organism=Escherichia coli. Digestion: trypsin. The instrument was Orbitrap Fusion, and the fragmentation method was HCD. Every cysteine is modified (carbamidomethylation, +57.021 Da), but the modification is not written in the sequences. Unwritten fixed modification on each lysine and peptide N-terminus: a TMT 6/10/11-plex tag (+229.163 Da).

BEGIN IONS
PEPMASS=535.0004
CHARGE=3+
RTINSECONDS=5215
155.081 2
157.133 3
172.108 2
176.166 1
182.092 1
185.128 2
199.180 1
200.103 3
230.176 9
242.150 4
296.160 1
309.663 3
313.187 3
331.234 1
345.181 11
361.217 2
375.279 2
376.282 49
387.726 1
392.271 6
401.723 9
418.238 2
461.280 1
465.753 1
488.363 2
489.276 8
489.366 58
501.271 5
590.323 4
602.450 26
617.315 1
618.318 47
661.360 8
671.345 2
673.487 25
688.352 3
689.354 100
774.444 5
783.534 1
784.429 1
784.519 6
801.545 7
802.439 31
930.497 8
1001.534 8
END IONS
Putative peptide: MGAEAIQALLK
Confidence: almost certain
Modified residues: only the fixed ones | Elemental formula: C66[13C]8H129N15[15N]2O19S | Calculated mass: 1601.9580 Da | Precursor mass error: +13.3 ppm | Explained intensity: 85% | Cleavages seen: 10 of 10 | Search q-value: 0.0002 | Protein: DNA-directed RNA polymerase subunit beta' (rpoC, P0A8T8) | Protein positions: 180-190 | Species: Escherichia coli | Observed mass: 1601.979 Da | Order not fixed by the main ion series: none
Interpreted peaks: int(AI-CO) at 157.13, int(QA-CO) at 172.11, int(AI) at 185.13, int(QA) at 200.10, b1 at 361.22, y1 at 376.28, b2 at 418.24, a3 at 461.28, b3 at 489.28, y2 at 489.37, a4 at 590.32, y3 at 602.45, b4 at 618.32, a5 at 661.36, b5-H2O at 671.35, y4 at 673.49, b5 at 689.35, a6 at 774.44, b6-H2O at 784.43, y5-NH3 at 784.52, y5 at 801.55, b6 at 802.44, b7 at 930.50, b8 at 1001.53